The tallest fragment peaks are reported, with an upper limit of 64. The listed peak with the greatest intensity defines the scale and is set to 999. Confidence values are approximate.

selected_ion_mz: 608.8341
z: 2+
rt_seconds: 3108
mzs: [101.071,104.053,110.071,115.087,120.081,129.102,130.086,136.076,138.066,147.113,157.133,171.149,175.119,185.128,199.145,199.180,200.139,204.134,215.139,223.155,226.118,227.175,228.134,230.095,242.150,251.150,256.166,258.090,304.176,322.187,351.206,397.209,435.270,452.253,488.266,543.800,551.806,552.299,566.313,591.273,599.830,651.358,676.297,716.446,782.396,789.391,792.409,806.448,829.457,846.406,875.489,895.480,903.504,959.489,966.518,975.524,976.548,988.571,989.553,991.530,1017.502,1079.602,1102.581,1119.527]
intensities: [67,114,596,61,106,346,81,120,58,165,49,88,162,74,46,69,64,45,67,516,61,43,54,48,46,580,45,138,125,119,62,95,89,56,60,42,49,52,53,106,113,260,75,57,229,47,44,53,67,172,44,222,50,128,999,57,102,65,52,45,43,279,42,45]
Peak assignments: 175.119 is y1 +R, 651.358 is y5, 782.396 is y6 +M, 895.480 is y7 +I, 966.518 is y8 +A, 1079.602 is y9 +L, 251.150 is b2 +HL, 322.187 is b3 +A, 435.270 is b4 +I, 566.313 is b5 +M, 304.176 is b3-H2O, 223.155 is a2, 599.830 is precursor-H2O++, 157.133 is internal LA-CO, 185.128 is internal LA, 104.053 is imm M, 110.071 is imm H
Possible identities:
#1 HLAIMPHLER (confident, 99%)
PTMs: none
Error: -0.8 ppm
Bond coverage: 6 of 9
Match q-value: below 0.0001

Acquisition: Cleaved with trypsin. Spectra were acquired by HCD fragmentation; the instrument was Orbitrap Exploris 480.